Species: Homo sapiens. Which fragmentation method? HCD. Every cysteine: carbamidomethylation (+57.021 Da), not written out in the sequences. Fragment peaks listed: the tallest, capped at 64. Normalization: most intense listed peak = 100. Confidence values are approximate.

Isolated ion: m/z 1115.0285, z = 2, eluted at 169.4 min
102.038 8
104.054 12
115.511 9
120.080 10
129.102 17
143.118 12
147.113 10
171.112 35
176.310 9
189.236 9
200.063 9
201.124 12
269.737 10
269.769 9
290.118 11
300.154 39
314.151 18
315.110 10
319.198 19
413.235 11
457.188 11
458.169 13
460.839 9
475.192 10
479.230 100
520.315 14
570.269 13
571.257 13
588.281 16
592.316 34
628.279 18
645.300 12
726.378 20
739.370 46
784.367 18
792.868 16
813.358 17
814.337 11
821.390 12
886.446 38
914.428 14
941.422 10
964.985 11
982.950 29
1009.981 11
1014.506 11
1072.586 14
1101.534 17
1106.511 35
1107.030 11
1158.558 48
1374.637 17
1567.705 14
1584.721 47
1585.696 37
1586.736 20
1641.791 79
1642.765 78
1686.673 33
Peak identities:
147.113: y1
319.198: y3
479.230: y4
592.316: y5
739.370: y6
886.446: y7
1014.506: y8
1101.534: y9
1158.558: y10
1584.721: y14
792.868: y14++
1641.791: y15
821.390: y15++
201.124: b2
588.281: b6
645.300: b7
129.102: y1-H2O
1567.705: y14-NH3
784.367: y14-NH3++
314.151: b3-H2O
570.269: b6-H2O
571.257: b6-NH3
628.279: b7-NH3
1106.511: precursor-NH3++
290.118: internal SMA
104.054: immonium M
120.080: immonium F
Peptide matches: {"LSMANAGPNTNGSQFFICTAK": "99%"}
Elemental formula: C95H149N27O31S2
Calculated monoisotopic mass: 2228.0354 Da
Precursor error: +3.1 ppm
Backbone bonds with an ion: 12 of 20
Precursor neutral mass: 2228.042 Da